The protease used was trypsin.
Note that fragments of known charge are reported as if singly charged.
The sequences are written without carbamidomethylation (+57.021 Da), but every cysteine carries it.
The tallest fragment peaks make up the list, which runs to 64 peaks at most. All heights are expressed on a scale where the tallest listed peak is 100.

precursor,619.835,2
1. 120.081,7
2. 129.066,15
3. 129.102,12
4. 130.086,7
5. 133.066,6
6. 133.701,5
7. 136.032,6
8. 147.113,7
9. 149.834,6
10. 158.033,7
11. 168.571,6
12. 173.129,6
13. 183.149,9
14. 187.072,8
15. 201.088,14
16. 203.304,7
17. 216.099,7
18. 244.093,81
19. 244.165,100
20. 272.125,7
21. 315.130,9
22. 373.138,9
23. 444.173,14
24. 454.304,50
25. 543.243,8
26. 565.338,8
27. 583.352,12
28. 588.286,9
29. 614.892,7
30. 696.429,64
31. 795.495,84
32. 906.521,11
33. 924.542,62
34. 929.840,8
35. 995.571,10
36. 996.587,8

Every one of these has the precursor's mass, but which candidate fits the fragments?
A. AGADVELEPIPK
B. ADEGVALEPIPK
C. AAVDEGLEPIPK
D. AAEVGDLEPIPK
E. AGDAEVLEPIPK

E
Matched ions (b and y): 9 for A, 8 for B, 6 for C, 7 for D and 13 for E.

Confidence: 99%
Peak annotations: {"129.066": "b2", "129.102": "y1-H2O", "130.086": "y1-NH3", "147.113": "y1", "187.072": "int DA", "201.088": "int AE", "216.099": "a3", "244.093": "b3", "244.165": "y2", "315.130": "b4", "373.138": "int GDAE", "444.173": "b5", "454.304": "y4", "543.243": "b6", "565.338": "y5-H2O", "583.352": "y5", "696.429": "y6", "795.495": "y7", "906.521": "y8-H2O", "924.542": "y8", "995.571": "y9"}